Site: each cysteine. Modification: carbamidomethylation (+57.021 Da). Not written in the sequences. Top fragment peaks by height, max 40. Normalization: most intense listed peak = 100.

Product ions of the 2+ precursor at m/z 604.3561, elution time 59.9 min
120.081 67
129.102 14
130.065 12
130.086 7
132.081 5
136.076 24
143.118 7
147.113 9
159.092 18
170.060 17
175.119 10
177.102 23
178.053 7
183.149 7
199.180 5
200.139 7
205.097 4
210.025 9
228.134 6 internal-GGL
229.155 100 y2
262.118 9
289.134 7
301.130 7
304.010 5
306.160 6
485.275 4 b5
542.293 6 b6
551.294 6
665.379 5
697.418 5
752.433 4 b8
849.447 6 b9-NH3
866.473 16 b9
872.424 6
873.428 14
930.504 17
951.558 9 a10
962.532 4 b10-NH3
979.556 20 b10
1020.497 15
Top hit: KEGGLGPLNIPL (0.90)
Modifications: none
Theoretical neutral mass: 1206.6972 Da
Precursor mass error: +0.4 ppm
Matched intensity: 33%
Cleavages seen: 5 of 11
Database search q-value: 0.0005
Neutral mass: 1206.698 Da
Specificity: one end was not made by the enzyme

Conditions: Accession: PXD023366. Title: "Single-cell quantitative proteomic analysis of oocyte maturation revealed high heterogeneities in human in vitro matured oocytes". The sample was obtained from Homo sapiens. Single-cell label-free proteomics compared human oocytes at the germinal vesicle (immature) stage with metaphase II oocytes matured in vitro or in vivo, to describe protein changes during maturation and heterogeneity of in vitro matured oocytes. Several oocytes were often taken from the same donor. Recorded for this sample: material: oocyte (single cell); time: metaphase II; treatment: in vitro maturation. The protease here was trypsin. Acquisition: HCD on Q Exactive HF.